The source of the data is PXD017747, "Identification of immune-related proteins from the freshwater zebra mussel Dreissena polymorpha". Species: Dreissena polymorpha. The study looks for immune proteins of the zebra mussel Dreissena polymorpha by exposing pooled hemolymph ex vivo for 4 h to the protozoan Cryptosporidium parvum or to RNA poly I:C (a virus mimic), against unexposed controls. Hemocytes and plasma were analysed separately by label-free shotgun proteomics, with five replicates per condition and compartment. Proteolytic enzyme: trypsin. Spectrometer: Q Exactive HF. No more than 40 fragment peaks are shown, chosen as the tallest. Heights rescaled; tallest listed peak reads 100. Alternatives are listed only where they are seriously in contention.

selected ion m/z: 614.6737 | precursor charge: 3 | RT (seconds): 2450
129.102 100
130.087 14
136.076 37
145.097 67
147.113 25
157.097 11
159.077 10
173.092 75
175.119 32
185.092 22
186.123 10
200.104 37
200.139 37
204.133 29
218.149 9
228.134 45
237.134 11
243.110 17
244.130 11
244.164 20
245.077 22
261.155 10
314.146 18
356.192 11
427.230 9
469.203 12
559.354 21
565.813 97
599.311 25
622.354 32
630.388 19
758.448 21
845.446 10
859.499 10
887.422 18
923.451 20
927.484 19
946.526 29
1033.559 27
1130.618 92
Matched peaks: 147.113 y1, 204.133 y2, 559.354 y5, 630.388 y6, 758.448 y8, 859.499 y9, 946.526 y10, 1033.559 y11, 1130.618 y12, 565.813 y12++, 622.354 y13++, 173.092 b2, 244.130 b3, 599.311 b6, 129.102 y1-H2O, 130.087 y1-NH3, 186.123 y2-H2O, 469.203 b5-NH3, 145.097 a2, 157.097 int VG, 159.077 int TG, 185.092 int PS, 200.104 int AQ, 200.139 int NI-CO, 228.134 int NI, 243.110 int QN, 314.146 int AQN, 356.192 int QNI, 427.230 int AQNI
Sequence: TAAQNIIPSSTGAAK(+57.02)AVGK
Estimated confidence: 70%
Measured neutral mass: 1840.999 Da